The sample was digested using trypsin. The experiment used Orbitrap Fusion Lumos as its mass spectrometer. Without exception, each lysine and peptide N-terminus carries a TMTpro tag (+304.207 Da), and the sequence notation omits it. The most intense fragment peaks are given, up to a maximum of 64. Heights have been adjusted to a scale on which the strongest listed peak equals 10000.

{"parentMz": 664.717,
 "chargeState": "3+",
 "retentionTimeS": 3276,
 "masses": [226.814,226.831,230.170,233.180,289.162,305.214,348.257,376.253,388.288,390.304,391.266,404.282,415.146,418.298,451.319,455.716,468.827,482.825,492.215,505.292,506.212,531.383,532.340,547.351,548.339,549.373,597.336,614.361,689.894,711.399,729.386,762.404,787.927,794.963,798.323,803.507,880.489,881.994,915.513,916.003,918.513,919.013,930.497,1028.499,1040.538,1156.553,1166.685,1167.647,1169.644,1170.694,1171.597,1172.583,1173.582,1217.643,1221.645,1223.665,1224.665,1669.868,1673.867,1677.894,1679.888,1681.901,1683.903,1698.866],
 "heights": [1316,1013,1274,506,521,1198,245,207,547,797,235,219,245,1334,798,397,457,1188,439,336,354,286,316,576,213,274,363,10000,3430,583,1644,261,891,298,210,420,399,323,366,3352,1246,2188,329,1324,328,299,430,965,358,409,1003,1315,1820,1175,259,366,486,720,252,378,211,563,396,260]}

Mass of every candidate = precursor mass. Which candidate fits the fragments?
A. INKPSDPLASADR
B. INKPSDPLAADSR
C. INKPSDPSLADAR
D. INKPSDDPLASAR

D, sequence INKPSDDPLASAR.

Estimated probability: 99%
Interpreted peaks: 305.214 [whole tag] | 390.304 [a1] | 415.146 [PSDD internal] | 418.298 [b1] | 482.825 [b3^2] | 532.340 [b2] | 597.336 [y6-NH3] | 614.361 [y6] | 689.894 [b7^2] | 729.386 [y7] | 787.927 [y12^2] | 794.963 [b9^2] | 1028.499 [y10]